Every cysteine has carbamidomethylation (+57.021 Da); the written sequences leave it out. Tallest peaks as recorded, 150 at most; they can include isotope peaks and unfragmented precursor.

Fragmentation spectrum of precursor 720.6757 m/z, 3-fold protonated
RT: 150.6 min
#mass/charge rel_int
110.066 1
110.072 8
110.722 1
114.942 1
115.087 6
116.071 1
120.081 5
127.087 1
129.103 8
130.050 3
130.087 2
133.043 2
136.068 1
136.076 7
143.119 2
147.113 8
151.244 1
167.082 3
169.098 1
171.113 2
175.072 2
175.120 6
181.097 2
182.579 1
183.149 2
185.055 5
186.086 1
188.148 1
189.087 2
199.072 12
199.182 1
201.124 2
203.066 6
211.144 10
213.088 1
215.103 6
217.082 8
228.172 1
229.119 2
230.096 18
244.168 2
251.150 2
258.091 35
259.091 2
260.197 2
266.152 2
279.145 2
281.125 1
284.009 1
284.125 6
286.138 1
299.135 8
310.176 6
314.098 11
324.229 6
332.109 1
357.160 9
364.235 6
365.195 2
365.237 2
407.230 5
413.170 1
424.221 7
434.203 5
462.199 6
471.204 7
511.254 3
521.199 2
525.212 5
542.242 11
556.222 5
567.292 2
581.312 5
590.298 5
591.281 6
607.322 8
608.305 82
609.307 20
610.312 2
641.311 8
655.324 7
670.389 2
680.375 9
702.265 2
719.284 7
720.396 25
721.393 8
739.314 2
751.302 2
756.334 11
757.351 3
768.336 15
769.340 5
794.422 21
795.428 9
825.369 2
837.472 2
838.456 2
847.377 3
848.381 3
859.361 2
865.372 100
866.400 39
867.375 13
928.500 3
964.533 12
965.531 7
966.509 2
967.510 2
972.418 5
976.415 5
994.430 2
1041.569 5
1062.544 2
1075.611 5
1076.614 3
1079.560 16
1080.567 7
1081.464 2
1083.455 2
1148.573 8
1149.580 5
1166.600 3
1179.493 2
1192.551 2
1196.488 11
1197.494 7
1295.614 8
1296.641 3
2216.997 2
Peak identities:
m/z 129.103: y1-H2O
m/z 130.087: y1-NH3
m/z 133.043: C(cam) immonium
m/z 136.076: Y immonium
m/z 143.119: internal AV-CO
m/z 147.113: y1
m/z 171.113: internal AV
m/z 175.072: internal DS-CO
m/z 183.149: a2
m/z 185.055: internal DS-H2O
m/z 186.086: internal NA
m/z 189.087: internal SE-CO
m/z 199.072: internal SE-H2O
m/z 203.066: internal DS
m/z 211.144: b2
m/z 215.103: internal VD
m/z 217.082: internal SE
m/z 230.096: internal PC-CO
m/z 258.091: internal PC
m/z 281.125: internal PSN-H2O
m/z 286.138: internal AVD
m/z 299.135: internal PSN
m/z 310.176: y2
m/z 314.098: internal DSE-H2O
m/z 324.229: b3
m/z 332.109: internal DSE
m/z 357.160: internal PCV
m/z 424.221: y3
m/z 462.199: internal PSNY
m/z 471.204: internal PCVN
m/z 511.254: y4
m/z 542.242: internal PCVNA
m/z 556.222: internal PCPSN
m/z 581.312: b5
m/z 590.298: y5-H2O
m/z 591.281: y5-NH3
m/z 608.305: y5
m/z 609.307: y5 M+1
m/z 610.312: y5 M+2
m/z 641.311: internal PCVNAV
m/z 680.375: b6
m/z 719.284: internal PCPSNY
m/z 751.302: y6-NH3
m/z 768.336: y6
m/z 769.340: y6 M+1
m/z 794.422: b7
m/z 795.428: b7 M+1
m/z 847.377: y7-H2O
m/z 848.381: y7-H2O M+1
m/z 964.533: b9
m/z 965.531: b9 M+1
m/z 976.415: y8-H2O
m/z 994.430: y8
m/z 1062.544: b10-NH3
m/z 1079.560: b10
m/z 1080.567: b10 M+1
m/z 1081.464: y9
m/z 1148.573: b11-H2O
m/z 1149.580: b11-H2O M+1
m/z 1166.600: b11
m/z 1196.488: y10
m/z 1197.494: y10 M+1
Leading candidate: IPIPCVNAVDSEPCPSNYK
Confidence in the match: secure
Molecular formula: C93H146N24O31S2 | Source protein: Histone-lysine N-methyltransferase EHMT1 (EHMT1, Q9H9B1) | Order taken from the database: I1-P2, P4-C5, A8-V9, E12-P13

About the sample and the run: The sample comes from Homo sapiens. Sample details: strain: HEK293T; material: cells; method: Q Exactive, data-dependent MS/MS. Proteolytic enzyme: trypsin. MS2 fragmentation method: HCD.